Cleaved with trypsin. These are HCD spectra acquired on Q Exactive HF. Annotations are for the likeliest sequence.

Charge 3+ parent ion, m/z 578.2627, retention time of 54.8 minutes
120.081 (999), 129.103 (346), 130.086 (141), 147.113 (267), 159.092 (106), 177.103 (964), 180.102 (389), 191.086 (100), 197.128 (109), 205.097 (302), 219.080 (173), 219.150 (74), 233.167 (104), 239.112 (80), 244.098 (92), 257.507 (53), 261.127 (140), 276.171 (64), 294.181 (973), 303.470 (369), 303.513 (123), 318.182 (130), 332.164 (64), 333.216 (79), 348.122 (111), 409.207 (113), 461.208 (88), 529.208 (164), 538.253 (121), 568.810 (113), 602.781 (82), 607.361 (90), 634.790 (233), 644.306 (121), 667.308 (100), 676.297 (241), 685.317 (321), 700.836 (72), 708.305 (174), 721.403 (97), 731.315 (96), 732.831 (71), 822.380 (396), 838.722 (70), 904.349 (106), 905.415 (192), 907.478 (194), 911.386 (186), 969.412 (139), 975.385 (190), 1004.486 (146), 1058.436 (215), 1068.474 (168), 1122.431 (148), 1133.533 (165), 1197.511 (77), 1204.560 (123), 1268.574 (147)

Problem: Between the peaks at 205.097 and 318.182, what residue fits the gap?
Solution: Between the peaks lies a gap of 113.085, matching leucine or isoleucine (L/I), for which the residue mass is 113.084.

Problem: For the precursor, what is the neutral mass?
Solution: With 1.00728 as the proton mass, (m/z − 1.00728) × 3 = 1731.766 Da.

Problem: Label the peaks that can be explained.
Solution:
147.113  y1 +K
294.181  y2 +F
409.207  y3 +D
538.253  y4 +E
685.317  y5 +F
822.380  y6 +H
969.412  y7 +M[Oxidation]
1068.474  y8 +V
1197.511  y9 +E
1268.574  y10 +A
634.790  y10^2+
708.305  y11^2+ +M[Oxidation]
205.097  b2 +GF
318.182  b3 +I
911.386  b8
129.103  y1-H2O
130.086  y1-NH3
276.171  y2-H2O
667.308  y5-H2O
905.415  y7-CH4SO
1004.486  y8-CH4SO
1133.533  y9-CH4SO
1204.560  y10-CH4SO
177.103  a2
191.086  internal-M[Oxidation]A-CO
219.080  internal-M[Oxidation]A
261.127  internal-IM[Oxidation]
332.164  internal-IM[Oxidation]A
348.122  internal-M[Oxidation]AE
461.208  internal-IM[Oxidation]AE
529.208  internal-HFED
120.081  Imm-F

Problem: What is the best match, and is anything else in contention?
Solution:
  GFIM[Oxidation]AEVM[Oxidation]HFEDFK	secure, 99%

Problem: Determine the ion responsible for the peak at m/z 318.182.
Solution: At m/z 318.182: b3, corresponding to the first 3 residues (GFI), charge 1+.